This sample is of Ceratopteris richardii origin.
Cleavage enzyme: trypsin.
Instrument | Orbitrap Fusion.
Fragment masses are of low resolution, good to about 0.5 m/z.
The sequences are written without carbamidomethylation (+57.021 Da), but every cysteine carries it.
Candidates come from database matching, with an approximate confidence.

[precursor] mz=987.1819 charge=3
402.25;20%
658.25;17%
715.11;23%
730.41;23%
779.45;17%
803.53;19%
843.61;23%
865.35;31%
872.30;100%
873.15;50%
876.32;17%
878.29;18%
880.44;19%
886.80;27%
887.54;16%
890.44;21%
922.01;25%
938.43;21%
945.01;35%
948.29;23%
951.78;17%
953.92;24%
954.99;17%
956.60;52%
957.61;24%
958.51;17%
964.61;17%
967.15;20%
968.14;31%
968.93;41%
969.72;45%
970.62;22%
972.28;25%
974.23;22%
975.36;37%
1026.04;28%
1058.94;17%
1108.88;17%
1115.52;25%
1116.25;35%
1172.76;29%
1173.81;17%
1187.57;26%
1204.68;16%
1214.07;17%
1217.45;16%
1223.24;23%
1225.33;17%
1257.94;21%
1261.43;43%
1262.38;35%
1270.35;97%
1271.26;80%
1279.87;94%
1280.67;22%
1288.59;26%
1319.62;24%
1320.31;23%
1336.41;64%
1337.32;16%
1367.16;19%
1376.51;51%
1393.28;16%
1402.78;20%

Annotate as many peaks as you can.
402.25 y3 +INR
730.41 y6 +NTI
1187.57 y10
1288.59 y11 +T
1402.78 y12 +N
953.92 y16^2
1270.35 y22^2
1319.62 y23^2 +V
880.44 y23^3
1376.51 y24^2 +I
956.60 b9
658.25 b12^2 +PVY
715.11 b13^2 +I
779.45 b14^2 +E
886.80 b16^2 +NT
1115.52 b20^2
1172.76 b21^2 +N
1223.24 b22^2 +T
1279.87 b23^2 +I
1336.41 b24^2 +I
1393.28 b25^2 +N
938.43 b9-H2O
1214.07 b22-H2O^2
843.61 y7 or b8
1058.94 y18^2 or b19^2
957.61 b9 iso1

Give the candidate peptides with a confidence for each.
* AHIVPSTHIPVYIENTDNDINTIINR | 0.99

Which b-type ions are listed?
b9, b12, b13, b14, b16, b20, b21, b22, b23, b24 and b25.

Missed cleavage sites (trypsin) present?
Count: 0.